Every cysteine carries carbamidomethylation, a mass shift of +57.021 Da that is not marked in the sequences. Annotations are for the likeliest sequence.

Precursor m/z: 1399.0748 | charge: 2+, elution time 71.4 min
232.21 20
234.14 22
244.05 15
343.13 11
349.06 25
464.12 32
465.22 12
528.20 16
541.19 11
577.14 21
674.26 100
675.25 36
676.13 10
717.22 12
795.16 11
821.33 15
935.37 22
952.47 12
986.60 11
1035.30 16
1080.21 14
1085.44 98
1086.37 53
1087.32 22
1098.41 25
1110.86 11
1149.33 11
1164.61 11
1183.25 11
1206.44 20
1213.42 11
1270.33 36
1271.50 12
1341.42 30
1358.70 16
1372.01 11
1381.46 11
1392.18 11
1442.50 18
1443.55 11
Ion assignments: 234.14 = y2 +SK, 349.06 = y3 +D, 464.12 = y4 +D, 674.26 = y6 +PI, 821.33 = y7 +M[+15.9949], 935.37 = y8 +N, 1213.42 = y10 +DY, 1270.33 = y11 +G, 1341.42 = y12 +A, 1442.50 = y13 +T, 1110.86 = y20++, 244.05 = b3 +GVS, 717.22 = b8-H2O, 577.14 = b6 or y5, 1098.41 = y9 or b11, 465.22 = y4 isotope, 675.25 = y6 isotope, 1271.50 = y11 isotope, 1443.55 = y13 isotope
Interpretation: GVSMSDGTTDFQETAGDYNM[+15.9949]PIDDSK
Certainty: high
Other contenders: -
Mods: oxidation on M20
Elemental formula: C114H173N29O49S2
Bond coverage: 12 of 25
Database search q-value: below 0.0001
Taxon: Filifactor alocis
Observed mass: 2796.135 Da
Order not shown by the fragments: G1-S3, M4-D6, G7-E13, D17-Y18, P21-I22, S25-K26

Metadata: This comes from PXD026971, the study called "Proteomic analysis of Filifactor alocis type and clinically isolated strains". Biological source: Filifactor alocis. Sample conditions: material: cells; medium: fastidious anaerobe agar; time: 3 days; extract: tryptic digest (PreOmics iST). Protease used: trypsin. Peptides were fragmented with HCD and the spectra were recorded on Orbitrap Fusion. Fragment tolerance: 0.5 m/z.